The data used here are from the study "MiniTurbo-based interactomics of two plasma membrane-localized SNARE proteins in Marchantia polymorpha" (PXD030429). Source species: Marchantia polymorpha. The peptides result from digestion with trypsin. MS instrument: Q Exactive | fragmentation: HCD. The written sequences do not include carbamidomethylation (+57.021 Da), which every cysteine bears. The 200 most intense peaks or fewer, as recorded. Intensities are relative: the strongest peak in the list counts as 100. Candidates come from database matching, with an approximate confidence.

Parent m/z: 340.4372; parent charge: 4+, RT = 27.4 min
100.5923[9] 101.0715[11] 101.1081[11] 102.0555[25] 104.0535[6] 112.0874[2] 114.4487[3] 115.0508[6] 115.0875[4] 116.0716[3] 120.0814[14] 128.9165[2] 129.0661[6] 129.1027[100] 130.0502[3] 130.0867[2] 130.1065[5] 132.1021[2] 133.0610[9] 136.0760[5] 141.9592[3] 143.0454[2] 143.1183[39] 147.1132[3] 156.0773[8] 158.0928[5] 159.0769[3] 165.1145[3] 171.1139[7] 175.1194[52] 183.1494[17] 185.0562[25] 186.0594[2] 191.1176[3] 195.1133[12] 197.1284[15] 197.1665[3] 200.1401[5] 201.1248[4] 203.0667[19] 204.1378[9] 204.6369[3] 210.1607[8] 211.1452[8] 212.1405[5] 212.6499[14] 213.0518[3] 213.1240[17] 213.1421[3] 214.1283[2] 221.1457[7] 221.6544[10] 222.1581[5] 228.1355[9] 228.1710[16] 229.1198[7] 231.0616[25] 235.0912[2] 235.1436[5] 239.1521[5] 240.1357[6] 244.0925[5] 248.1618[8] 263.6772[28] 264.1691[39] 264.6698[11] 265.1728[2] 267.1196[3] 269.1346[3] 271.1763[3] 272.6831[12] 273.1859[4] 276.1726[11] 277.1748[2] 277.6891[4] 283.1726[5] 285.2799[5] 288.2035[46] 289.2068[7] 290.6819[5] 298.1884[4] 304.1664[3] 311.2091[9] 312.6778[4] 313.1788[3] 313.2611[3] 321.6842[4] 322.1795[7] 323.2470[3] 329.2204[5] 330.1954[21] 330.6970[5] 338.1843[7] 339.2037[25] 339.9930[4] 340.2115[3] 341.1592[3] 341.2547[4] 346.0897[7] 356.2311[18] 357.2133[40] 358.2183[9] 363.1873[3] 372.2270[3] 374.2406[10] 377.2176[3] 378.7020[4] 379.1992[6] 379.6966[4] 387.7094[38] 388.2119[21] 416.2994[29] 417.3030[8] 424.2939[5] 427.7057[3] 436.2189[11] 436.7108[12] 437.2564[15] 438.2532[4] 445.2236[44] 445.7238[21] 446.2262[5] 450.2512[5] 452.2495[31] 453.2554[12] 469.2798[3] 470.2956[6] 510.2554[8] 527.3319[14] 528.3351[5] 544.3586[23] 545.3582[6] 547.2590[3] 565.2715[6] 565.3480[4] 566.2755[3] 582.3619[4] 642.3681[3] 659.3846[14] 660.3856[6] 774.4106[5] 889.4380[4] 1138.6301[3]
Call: KVEIDDDQKLR 99%
Modifications: none
Mass error: -0.3 ppm
Explained intensity: 49%
Backbone bonds with an ion: 9 of 10
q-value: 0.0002
Neutral mass: 1357.720 Da
Peak annotations: imm(Q) 101.0715, a1 101.1081, imm(E) 102.0555, imm(R-NH3) 112.0874, y1-NH3 158.0928, y1 175.1194, y3-NH3^2 200.1401, VE-CO internal 201.1248, DD-CO internal 203.0667, b2-H2O 210.1607, b2-NH3 211.1452, b2 228.1710, VE internal 229.1198, DD internal 231.0616, DQ internal 244.0925, y4-NH3^2 264.1691, y4-NH3^2 iso1 264.6698, y4-NH3^2 iso2 265.1728, y2-NH3 271.1763, y4^2 272.6831, y4^2 iso1 273.1859, y2 288.2035, y2 iso1 289.2068, y5-NH3^2 321.6842, a3 329.2204, y5^2 330.1954, y5^2 iso1 330.6970, DDD internal 346.0897, b3 357.2133, b3 iso1 358.2183, y6-H2O^2 378.7020, y6-NH3^2 379.1992, y6^2 387.7094, y6^2 iso1 388.2119, y3 416.2994, y3 iso1 417.3030, y7-H2O^2 436.2189, y7-NH3^2 436.7108, y7^2 445.2236, y7^2 iso1 445.7238, y7^2 iso2 446.2262, b4 470.2956, y4-NH3 527.3319, y4-NH3 iso1 528.3351, y4 544.3586, y4 iso1 545.3582, y5 659.3846, y5 iso1 660.3856, y6 774.4106, y7 889.4380